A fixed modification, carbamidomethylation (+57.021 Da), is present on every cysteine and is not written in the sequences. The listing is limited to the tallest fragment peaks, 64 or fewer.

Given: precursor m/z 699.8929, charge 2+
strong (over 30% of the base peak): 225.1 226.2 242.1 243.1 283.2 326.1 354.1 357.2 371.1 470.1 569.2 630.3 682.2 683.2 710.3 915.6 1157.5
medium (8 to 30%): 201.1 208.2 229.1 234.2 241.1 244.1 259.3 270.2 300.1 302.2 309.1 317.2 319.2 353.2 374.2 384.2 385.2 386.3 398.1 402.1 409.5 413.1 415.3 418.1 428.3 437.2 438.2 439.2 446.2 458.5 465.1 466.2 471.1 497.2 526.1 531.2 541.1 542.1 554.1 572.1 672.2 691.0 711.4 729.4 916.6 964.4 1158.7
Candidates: {"QNGAIPMQLVISK": "almost certain"}
Modified residues: none | Chemical formula: C61H107N17O18S | Calculated mass: 1397.7701 Da | Matched intensity: 34% | Backbone bonds with an ion: 6 of 12 | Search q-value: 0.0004 | From protein: DNA replication and repair protein RecF (recF, P05651) | Protein positions: 77-89 | Neutral mass: 1397.771 Da | Order not fixed by the main ion series: Q1-N2, P6-L9, V10-I11, S12-K13
Identified fragments:
* 225.1 = b2-H2O
* 226.2 = b2-NH3
* 234.2 = y2
* 243.1 = b2
* 283.2 = b3-NH3
* 300.1 = b3
* 353.2 = b4-H2O
* 354.1 = b4-NH3
* 371.1 = b4
* 428.3 = y4-H2O
* 446.2 = y4
* 458.5 = y8++
* 466.2 = b5-H2O
* 691.0 = p-H2O++
* 915.6 = y8
* 916.6 = y8 iso1

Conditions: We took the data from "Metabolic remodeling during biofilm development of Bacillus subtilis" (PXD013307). The material is from Bacillus subtilis subsp. subtilis NCIB 3610 = ATCC 6051 = DSM 10. Sample conditions: strain: NCIB 3610; material: pellicle biofilm cells; time: 32 h. The protease here was trypsin. Note that fragmentation was by HCD. Fragments were measured at unit resolution, so match them within 0.5 m/z.